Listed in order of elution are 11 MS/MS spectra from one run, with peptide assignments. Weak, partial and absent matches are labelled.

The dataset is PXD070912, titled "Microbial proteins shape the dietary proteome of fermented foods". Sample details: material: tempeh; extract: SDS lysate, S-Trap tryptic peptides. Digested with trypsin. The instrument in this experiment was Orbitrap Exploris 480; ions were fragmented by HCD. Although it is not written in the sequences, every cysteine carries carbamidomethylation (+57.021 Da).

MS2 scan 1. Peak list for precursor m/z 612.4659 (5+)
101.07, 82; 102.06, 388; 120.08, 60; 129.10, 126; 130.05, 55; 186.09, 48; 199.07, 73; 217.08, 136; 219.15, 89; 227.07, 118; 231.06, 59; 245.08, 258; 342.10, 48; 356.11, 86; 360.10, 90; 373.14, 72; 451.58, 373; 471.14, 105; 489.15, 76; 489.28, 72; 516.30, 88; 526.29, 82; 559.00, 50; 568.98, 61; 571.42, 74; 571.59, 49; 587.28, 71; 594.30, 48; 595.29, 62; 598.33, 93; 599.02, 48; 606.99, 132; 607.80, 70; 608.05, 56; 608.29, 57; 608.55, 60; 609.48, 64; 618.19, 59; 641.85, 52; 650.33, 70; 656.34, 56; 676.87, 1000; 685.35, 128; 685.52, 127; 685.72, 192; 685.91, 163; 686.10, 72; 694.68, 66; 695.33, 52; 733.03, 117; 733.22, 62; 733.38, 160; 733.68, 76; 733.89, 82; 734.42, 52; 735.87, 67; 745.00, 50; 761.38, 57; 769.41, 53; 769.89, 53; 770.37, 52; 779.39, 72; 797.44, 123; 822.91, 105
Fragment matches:
| m/z | ion |
|---|---|
| 516.30 | y9++ |
| 676.87 | y12++ +PSH |
| 451.58 | y12+++ |
| 489.28 | y13+++ +I |
| 797.44 | y14++ +Q |
| 656.34 | y17+++ +EDE |
| 694.68 | y18+++ +D |
| 245.08 | b2+ +ED |
| 489.15 | b4+ +ED |
| 618.19 | b5+ +E |
| 733.22 | b6+ +D |
| 129.10 | y1-H2O+ |
| 227.07 | b2-H2O+ |
| 356.11 | b3-H2O+ |
| 471.14 | b4-H2O+ |
| 102.06 | a1+ |
| 217.08 | a2+ |
| 231.06 | internal DD |
| 342.10 | internal DED-H2O |
| 360.10 | internal DED |
| 373.14 | internal DEQ |
| 101.07 | Q immonium |
Interpretation: EDEDEDEDDEDEQIPSHPPRRPSHGK (highly likely, 90%)
Theoretical neutral mass: 3057.2820 Da; Observed mass: 3057.293 Da

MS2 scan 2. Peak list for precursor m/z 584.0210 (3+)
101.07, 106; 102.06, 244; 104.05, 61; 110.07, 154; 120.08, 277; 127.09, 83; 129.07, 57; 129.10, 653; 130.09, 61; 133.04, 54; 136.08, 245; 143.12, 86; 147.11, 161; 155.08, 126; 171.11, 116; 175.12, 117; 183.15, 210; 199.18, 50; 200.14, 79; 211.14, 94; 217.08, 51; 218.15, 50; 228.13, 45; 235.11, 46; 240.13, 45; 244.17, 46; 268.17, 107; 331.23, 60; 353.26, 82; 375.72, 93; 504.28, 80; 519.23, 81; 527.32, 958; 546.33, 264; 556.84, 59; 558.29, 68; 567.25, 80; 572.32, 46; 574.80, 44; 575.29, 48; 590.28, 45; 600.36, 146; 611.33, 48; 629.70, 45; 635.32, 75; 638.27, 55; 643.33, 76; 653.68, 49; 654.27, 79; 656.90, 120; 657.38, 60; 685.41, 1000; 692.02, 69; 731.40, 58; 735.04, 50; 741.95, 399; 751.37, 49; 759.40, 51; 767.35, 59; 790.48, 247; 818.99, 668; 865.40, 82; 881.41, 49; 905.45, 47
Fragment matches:
| m/z | ion |
|---|---|
| 147.11 | y1+ +K |
| 218.15 | y2+ +A |
| 331.23 | y3+ +I |
| 556.84 | y10++ |
| 600.36 | y11++ +S |
| 656.90 | y12++ +L |
| 685.41 | y13++ +G |
| 741.95 | y14++ +L |
| 790.48 | y15++ +P |
| 527.32 | y15+++ |
| 818.99 | y16++ +G |
| 546.33 | y16+++ |
| 171.11 | b2+ +IG |
| 268.17 | b3+ +P |
| 129.10 | y1-H2O+ |
| 130.09 | y1-NH3+ |
| 200.14 | y2-H2O+ |
| 143.12 | a2+ |
| 102.06 | E immonium |
Interpretation: IGPLGLSPK[Methyl]KIGEDIAK (less likely, 25%) / IGPLGLSPKK[Methyl]IGEDIAK (less likely, 25%) / IGPLGLSPKKIGED[Methyl]IAK (less likely, 20%) / IGPLGLSPKKIGE[Methyl]DIAK (less likely, 15%)
Observed mass: 1749.041 Da

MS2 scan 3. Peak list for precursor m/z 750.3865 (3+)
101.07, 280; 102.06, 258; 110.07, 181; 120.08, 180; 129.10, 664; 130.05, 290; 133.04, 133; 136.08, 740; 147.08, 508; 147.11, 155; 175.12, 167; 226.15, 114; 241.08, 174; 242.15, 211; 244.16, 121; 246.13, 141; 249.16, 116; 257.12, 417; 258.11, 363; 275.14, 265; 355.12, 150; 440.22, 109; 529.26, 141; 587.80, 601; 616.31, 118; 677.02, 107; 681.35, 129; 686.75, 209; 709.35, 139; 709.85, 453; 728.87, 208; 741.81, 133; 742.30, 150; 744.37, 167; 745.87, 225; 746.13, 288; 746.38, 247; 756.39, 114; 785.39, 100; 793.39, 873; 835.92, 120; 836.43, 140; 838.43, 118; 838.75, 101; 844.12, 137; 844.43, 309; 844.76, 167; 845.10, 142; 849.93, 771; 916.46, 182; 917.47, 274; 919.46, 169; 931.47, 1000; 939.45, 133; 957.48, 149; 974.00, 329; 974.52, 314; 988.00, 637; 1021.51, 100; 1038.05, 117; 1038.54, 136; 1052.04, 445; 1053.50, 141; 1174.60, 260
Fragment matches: -
Interpretation: no peptide assigned
Observed mass: 2248.138 Da

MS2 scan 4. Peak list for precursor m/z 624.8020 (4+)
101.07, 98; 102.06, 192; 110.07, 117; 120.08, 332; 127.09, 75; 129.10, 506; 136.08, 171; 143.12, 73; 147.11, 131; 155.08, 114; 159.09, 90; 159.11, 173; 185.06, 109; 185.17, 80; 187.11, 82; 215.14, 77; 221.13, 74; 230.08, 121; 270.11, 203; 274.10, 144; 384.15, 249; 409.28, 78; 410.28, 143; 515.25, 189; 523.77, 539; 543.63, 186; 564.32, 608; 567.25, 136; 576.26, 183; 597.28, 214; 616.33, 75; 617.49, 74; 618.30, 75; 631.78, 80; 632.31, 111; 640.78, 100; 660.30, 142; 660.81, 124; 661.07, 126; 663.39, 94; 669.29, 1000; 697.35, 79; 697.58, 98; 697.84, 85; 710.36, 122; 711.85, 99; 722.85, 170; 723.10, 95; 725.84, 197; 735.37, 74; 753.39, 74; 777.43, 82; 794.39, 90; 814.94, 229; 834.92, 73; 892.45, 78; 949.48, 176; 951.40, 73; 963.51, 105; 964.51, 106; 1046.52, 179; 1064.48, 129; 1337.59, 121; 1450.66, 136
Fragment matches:
| m/z | ion |
|---|---|
| 147.11 | y1+ +K |
| 564.32 | y5+ |
| 663.39 | y6+ +V |
| 777.43 | y7+ +N |
| 892.45 | y8+ +D |
| 949.48 | y9+ +G |
| 1046.52 | y10+ +P |
| 523.77 | y10++ |
| 187.11 | b2+ +SV |
| 576.26 | b10++ |
| 640.78 | b11++ +E |
| 1337.59 | b12+ +G |
| 669.29 | b12++ |
| 1450.66 | b13+ +L |
| 725.84 | b13++ |
| 129.10 | y1-H2O+ |
| 515.25 | y10-NH3++ |
| 567.25 | b10-H2O++ |
| 631.78 | b11-H2O++ |
| 660.30 | b12-H2O++ |
| 159.11 | a2+ |
| 127.09 | internal PG-CO |
| 155.08 | internal PG |
| 215.14 | internal LT |
| 230.08 | internal DN |
| 270.11 | internal PGD |
| 384.15 | internal PGDN |
| 102.06 | E immonium |
| 110.07 | H immonium |
| 120.08 | F immonium |
Interpretation: SVEM[Oxidation]HHEALTEGLPGDNVGFNVK (more likely than not, 65%)
Observed mass: 2495.179 Da

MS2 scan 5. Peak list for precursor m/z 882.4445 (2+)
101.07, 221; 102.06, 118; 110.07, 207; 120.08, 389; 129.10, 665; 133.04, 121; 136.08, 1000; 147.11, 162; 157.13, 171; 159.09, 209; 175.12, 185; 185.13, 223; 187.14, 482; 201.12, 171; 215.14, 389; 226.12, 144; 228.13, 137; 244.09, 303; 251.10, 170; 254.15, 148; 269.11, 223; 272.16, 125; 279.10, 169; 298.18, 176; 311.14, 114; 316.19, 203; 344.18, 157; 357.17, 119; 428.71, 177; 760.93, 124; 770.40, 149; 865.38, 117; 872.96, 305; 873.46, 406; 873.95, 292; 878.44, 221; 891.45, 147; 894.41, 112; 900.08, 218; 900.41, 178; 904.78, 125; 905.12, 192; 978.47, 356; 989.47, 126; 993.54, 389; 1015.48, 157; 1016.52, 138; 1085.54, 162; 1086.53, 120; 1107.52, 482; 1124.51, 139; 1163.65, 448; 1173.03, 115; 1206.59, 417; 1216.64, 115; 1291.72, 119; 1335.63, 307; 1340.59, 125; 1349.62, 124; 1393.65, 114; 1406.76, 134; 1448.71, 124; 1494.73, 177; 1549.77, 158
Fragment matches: -
Interpretation: no peptide assigned
Observed mass: 1762.874 Da

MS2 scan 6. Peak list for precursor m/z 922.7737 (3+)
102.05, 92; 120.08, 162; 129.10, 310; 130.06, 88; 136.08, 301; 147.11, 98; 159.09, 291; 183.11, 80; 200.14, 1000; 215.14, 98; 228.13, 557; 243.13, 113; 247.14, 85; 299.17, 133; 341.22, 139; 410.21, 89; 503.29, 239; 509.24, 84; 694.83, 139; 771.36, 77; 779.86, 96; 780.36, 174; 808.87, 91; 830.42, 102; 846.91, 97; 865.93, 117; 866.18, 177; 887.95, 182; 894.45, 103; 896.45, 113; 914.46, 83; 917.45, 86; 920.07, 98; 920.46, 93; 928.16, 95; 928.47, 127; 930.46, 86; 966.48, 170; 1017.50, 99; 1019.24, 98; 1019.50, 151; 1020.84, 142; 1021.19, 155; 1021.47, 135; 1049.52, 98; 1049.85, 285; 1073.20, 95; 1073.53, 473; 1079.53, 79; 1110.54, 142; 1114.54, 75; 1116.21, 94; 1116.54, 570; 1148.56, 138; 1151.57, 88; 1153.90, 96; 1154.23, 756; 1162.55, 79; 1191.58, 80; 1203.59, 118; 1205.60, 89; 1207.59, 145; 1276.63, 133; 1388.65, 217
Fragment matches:
| m/z | ion |
|---|---|
| 147.11 | y1+ +K |
| 509.24 | y4+ +CTT |
| 779.86 | y14++ |
| 894.45 | b9+ |
| 1079.53 | b11+ +AN |
| 1207.59 | b13+ +AG |
| 129.10 | y1-H2O+ |
| 780.36 | b17-H2O++ |
| 808.87 | b18-H2O++ |
| 120.08 | F immonium |
Interpretation: HTGPGILSMANAGPGTN[Deamidated]GSQFFICTTK at M+1 (less likely, 30%)
Observed mass: 2765.299 Da (M+1 peak)

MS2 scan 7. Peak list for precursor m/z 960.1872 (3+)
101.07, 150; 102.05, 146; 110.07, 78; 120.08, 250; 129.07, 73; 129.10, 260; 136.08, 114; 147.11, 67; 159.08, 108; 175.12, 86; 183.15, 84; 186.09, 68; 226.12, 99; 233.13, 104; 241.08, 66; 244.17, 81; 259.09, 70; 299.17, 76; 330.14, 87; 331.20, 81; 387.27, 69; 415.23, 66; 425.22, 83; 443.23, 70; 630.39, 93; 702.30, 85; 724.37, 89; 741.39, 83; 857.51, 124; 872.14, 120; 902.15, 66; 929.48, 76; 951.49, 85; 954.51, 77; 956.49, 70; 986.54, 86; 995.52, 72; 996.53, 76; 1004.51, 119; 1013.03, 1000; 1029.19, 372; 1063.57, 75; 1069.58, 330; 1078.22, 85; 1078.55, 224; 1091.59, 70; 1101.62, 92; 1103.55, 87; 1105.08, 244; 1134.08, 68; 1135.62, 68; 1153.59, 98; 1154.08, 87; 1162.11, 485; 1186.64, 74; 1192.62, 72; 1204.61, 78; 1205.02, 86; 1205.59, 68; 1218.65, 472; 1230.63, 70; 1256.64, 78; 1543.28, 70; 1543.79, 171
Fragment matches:
| m/z | ion |
|---|---|
| 175.12 | y1+ +R |
| 1091.59 | y9+ |
| 1013.03 | y17++ |
| 1069.58 | y18++ +L |
| 1105.08 | y19++ +A |
| 1162.11 | y20++ +N |
| 1218.65 | y21++ +L |
| 129.07 | b2+ +GA |
| 330.14 | b4+ +NS |
| 443.23 | b5+ +L |
| 741.39 | b8+ +LNA |
| 1004.51 | y17-NH3++ |
| 1153.59 | y20-NH3++ |
| 425.22 | b5-H2O+ |
| 724.37 | b8-NH3+ |
| 101.07 | a2+ |
| 415.23 | a5+ |
| 954.51 | precursor-NH3+++ |
| 186.09 | internal AN |
| 241.08 | internal EE-H2O |
| 259.09 | internal EE |
| 299.17 | internal LNA |
| 102.05 | E immonium |
| 110.07 | H immonium |
| 120.08 | F immonium |
Interpretation: GANSLLNALPEEVIQHTFNLKSQQAR (highly likely, 90%)
Theoretical neutral mass: 2877.5097 Da; Observed mass: 2877.540 Da

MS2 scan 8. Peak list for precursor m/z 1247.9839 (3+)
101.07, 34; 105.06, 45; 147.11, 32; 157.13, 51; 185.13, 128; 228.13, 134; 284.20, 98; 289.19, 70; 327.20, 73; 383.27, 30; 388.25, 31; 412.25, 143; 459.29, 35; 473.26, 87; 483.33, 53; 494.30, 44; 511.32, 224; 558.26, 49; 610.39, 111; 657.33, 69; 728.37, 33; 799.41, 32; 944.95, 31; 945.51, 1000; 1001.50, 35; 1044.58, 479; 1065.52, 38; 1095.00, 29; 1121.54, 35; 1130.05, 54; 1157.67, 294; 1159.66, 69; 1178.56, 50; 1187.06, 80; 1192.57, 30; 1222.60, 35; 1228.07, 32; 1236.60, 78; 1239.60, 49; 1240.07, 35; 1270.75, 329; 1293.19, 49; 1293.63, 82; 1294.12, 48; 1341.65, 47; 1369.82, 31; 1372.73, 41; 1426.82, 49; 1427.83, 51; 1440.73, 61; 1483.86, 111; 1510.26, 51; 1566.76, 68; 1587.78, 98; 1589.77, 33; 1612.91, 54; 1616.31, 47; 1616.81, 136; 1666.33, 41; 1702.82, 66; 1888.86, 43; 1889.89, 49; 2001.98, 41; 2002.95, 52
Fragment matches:
| m/z | ion |
|---|---|
| 147.11 | y1+ +K |
| 289.19 | y3+ +AA |
| 388.25 | y4+ +V |
| 459.29 | y5+ +A |
| 945.51 | y9+ |
| 473.26 | y9++ |
| 1044.58 | y10+ +V |
| 1157.67 | y11+ +I |
| 1270.75 | y12+ +L |
| 1369.82 | y13+ +V |
| 1426.82 | y14+ +G |
| 1483.86 | y15+ +G |
| 1612.91 | y16+ +E |
| 1566.76 | y29++ |
| 1616.31 | y30++ +V |
| 185.13 | b2+ +AL |
| 284.20 | b3+ +V |
| 412.25 | b4+ +Q |
| 511.32 | b5+ +V |
| 610.39 | b6+ +V |
| 1341.65 | b12+ |
| 1440.73 | b13+ +V |
| 1587.78 | b14+ +F |
| 1702.82 | b15+ +D |
| 1888.86 | b17+ +GE |
| 944.95 | b17++ |
| 2001.98 | b18+ +L |
| 1001.50 | b18++ |
| 1065.52 | b19++ +Q |
| 1130.05 | b20++ +E |
| 1187.06 | b22++ +GG |
| 1236.60 | b23++ +V |
| 494.30 | b5-NH3+ |
| 1121.54 | b20-NH3++ |
| 1178.56 | b22-NH3++ |
| 1228.07 | b23-NH3++ |
| 157.13 | a2+ |
| 483.33 | a5+ |
| 228.13 | internal VQ |
| 327.20 | internal VQV |
| 383.27 | internal GVLI |
| 558.26 | internal PQNFA |
| 657.33 | internal PQNFAV |
| 101.07 | Q immonium |
| 1427.83 | y14+ isotope |
| 1616.81 | y30++ isotope |
Interpretation: ALVQVVNCN[Deamidated]GERVFDGELQEGGVLIVPQNFAVAAK (more likely than not, 75%) / ALVQVVN[Deamidated]CNGERVFDGELQEGGVLIVPQNFAVAAK (less likely, 15%)
Observed mass: 3740.930 Da

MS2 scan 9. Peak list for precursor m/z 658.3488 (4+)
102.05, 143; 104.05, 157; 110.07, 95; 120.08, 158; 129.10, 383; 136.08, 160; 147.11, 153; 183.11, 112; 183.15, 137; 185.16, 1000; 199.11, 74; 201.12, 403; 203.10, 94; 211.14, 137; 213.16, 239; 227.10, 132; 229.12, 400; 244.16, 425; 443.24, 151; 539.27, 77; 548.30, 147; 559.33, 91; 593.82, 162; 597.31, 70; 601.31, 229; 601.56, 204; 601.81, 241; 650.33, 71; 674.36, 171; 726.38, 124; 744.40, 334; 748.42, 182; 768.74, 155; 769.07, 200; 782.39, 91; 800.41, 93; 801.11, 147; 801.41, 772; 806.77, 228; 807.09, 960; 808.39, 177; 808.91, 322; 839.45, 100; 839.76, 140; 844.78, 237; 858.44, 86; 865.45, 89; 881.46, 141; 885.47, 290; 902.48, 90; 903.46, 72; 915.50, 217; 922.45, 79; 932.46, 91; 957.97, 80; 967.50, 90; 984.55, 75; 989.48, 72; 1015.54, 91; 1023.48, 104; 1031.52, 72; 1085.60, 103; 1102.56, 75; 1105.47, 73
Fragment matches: -
Interpretation: no confident match
Observed mass: 2629.366 Da

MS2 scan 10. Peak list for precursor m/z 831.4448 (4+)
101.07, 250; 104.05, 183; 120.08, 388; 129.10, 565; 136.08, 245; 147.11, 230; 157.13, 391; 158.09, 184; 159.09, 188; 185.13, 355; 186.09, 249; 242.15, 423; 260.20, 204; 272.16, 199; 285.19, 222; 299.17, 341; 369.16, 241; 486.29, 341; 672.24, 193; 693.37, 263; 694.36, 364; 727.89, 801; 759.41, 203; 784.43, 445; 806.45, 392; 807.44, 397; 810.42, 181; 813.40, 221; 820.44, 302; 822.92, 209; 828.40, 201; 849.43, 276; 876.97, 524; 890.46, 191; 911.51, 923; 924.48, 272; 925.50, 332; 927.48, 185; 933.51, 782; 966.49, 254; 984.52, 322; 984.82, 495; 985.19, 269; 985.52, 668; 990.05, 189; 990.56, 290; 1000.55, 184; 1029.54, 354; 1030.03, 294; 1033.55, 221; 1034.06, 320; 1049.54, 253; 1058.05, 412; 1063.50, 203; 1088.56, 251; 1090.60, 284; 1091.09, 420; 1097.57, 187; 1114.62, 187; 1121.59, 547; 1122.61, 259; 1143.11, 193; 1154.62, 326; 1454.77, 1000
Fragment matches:
| m/z | ion |
|---|---|
| 147.11 | y1+ +K |
| 260.20 | y2+ +L |
| 486.29 | y4+ +PE |
| 924.48 | y16++ |
| 1049.54 | y18++ +HL |
| 984.52 | y27+++ |
| 272.16 | b3+ +LGT |
| 129.10 | y1-H2O+ |
| 101.07 | Q immonium |
| 120.08 | F immonium |
Interpretation: LGTVGVEEVLGLGHLSDFEQQGLESLKPELK at M+1 (about even, 60%)
Observed mass: 3321.750 Da (M+1 peak)

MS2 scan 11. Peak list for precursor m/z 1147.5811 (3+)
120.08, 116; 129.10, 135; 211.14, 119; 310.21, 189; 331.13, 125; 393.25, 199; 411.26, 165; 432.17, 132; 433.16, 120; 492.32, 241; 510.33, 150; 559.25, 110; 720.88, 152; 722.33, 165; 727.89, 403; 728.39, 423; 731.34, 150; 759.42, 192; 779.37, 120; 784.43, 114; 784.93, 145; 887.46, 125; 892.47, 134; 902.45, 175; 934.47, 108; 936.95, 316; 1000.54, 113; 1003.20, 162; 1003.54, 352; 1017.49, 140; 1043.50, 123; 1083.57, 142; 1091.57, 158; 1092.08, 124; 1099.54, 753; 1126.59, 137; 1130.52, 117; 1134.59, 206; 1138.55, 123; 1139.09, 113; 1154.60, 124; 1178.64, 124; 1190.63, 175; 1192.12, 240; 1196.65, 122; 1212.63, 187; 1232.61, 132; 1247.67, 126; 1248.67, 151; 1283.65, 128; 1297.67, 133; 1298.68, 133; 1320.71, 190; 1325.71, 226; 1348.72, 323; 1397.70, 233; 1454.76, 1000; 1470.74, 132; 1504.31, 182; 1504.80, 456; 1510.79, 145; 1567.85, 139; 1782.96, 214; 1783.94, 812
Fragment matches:
| m/z | ion |
|---|---|
| 759.42 | y6+ |
| 1454.76 | y12+ |
| 727.89 | y12++ |
| 1567.85 | y13+ +L |
| 784.43 | y13++ |
| 1126.59 | y20++ |
| 1190.63 | y22++ +AG |
| 1504.80 | y28++ |
| 331.13 | b3+ +TND |
| 432.17 | b4+ +T |
| 129.10 | y1-H2O+ |
| 120.08 | F immonium |
| 728.39 | y12++ isotope |
| 784.93 | y13++ isotope |
Interpretation: TNDTPM[Oxidation]IGTLAGANSLLN[Deamidated]ALPEEVIQHTFNLK at M+1 (about even, 60%) / TN[Deamidated]DTPM[Oxidation]IGTLAGANSLLNALPEEVIQHTFNLK at M+1 (less likely, 10%) / TNDTPM[Oxidation]IGTLAGAN[Deamidated]SLLN[Deamidated]ALPEEVIQHTFNLK (less likely, 5%)
Observed mass: 3439.721 Da (M+1 peak)